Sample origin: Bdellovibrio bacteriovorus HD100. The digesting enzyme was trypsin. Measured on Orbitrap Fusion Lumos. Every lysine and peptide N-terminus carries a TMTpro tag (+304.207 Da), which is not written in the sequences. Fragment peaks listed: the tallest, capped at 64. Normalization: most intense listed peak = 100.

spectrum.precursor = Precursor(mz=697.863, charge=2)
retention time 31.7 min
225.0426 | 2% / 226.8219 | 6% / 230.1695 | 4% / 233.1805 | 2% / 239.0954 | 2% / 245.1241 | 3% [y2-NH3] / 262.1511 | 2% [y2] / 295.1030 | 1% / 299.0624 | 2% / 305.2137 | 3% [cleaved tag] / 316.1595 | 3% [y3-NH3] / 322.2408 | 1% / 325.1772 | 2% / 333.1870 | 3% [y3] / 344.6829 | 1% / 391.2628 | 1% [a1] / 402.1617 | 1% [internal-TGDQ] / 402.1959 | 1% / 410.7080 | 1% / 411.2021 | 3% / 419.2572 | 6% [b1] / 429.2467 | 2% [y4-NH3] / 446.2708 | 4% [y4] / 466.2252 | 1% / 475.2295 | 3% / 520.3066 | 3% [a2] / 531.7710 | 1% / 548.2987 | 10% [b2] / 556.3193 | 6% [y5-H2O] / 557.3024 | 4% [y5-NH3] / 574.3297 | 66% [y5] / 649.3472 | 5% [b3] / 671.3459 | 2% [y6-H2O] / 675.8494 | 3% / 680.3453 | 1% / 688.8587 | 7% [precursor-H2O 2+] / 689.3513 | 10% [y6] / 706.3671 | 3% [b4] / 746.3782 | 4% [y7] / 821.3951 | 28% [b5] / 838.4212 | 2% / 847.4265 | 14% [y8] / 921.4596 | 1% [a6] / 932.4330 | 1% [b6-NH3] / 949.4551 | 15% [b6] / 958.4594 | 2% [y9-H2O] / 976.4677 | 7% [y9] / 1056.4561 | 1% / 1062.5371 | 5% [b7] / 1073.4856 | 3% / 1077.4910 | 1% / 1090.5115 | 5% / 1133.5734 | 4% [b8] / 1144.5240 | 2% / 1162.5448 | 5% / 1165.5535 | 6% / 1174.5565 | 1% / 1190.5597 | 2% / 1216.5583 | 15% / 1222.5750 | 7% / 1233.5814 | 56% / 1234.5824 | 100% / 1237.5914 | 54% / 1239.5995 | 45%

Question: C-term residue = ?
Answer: It is arginine (R).

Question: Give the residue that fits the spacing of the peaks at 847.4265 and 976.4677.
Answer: With a residue mass of 129.0426, glutamate (E) matches the gap of 129.0412.

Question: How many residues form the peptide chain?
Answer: A total of 10 residues.

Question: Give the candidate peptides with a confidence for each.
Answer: NETGDQLASR
How sure: 0.99

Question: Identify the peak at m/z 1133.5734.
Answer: m/z 1133.5734 is due to b8, that is, the first 8 residues (NETGDQLA), charge 1+.